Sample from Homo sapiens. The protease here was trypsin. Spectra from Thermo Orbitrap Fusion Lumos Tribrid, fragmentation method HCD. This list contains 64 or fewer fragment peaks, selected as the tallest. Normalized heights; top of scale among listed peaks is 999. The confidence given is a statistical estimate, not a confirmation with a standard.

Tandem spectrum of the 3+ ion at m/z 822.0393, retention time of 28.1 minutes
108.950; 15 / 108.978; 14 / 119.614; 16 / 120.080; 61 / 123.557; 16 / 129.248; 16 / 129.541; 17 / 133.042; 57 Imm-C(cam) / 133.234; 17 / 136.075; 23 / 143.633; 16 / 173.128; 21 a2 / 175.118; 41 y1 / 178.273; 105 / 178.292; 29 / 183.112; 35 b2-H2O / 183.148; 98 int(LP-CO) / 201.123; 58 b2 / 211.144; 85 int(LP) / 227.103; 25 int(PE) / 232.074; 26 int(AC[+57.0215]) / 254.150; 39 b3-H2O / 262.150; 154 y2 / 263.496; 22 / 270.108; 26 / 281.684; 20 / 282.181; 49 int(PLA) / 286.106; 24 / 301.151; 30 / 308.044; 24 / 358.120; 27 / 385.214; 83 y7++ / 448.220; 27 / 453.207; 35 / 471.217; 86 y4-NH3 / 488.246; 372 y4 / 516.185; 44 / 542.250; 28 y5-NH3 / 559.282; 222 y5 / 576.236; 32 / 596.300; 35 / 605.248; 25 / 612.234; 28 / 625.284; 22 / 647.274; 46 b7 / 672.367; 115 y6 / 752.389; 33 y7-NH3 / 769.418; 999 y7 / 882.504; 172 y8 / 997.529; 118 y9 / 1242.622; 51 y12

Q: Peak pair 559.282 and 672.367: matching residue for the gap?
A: gap=113.085; residue=leucine or isoleucine (L/I); residue mass=113.084

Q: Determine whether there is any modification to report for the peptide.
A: Yes. What should be reported: carbamidomethylation on C4 and carbamidomethylation on C8.

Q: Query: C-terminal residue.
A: Arginine [R].

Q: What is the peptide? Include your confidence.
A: LSAC[+57.0215]GSAC[+57.0215]QGTEGSTDLPLAPESR (confident)

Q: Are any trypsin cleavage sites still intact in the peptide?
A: No missed sites.

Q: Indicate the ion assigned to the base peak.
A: It is y7 at m/z 769.418: the last 7 residues (PLAPESR), charge 1+.

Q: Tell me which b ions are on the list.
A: b2 and b7.

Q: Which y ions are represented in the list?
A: y1, y2, y4, y5, y6, y7, y8, y9 and y12.